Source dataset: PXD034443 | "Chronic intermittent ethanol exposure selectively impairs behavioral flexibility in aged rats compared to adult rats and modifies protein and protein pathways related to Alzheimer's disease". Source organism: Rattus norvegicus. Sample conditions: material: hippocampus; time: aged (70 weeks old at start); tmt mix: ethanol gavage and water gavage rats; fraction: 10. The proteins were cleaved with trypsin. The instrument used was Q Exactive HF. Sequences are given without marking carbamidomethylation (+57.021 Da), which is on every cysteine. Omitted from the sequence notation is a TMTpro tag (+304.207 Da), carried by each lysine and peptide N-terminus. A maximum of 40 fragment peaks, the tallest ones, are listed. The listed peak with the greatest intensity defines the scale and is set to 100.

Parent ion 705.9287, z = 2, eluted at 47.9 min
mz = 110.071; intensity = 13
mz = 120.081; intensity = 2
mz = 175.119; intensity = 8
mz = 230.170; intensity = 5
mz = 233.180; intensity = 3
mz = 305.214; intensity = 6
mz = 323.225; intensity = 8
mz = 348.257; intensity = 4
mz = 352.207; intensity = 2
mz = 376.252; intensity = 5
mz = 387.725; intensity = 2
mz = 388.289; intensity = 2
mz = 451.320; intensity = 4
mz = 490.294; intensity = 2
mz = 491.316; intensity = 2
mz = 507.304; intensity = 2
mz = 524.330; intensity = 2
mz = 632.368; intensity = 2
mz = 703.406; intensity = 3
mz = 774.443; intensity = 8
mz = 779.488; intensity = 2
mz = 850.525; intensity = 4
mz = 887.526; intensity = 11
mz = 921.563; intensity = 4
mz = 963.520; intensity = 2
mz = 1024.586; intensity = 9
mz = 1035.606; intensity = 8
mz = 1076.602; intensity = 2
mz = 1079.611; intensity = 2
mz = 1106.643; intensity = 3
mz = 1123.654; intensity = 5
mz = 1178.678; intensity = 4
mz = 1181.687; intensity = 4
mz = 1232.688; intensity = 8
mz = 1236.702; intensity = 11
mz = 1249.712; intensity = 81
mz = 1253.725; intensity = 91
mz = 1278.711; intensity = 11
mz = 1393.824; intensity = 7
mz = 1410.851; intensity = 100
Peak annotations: 110.071 [H immonium], 175.119 [y1], 305.214 [tag ion], 348.257 [a1], 376.252 [b1], 490.294 [b2], 507.304 [y4-NH3], 524.330 [y4], 632.368 [b4], 703.406 [b5], 774.443 [b6], 779.488 [y7], 850.525 [y8], 887.526 [b7], 921.563 [y9], 1024.586 [b8], 1035.606 [y10], 1123.654 [b9], 1410.851 [precursor]
Rank 1: ANAAAALHVLR
Reliability: 99%
Chemical formula: C56[13C]7H108N18[15N]2O16
Mass error: +0.1 ppm
Explained intensity: 43%
Cleavages seen: 10 of 10
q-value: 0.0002
Taxon: Rattus norvegicus
Observed mass: 1409.843 Da
Order not shown by the fragments: none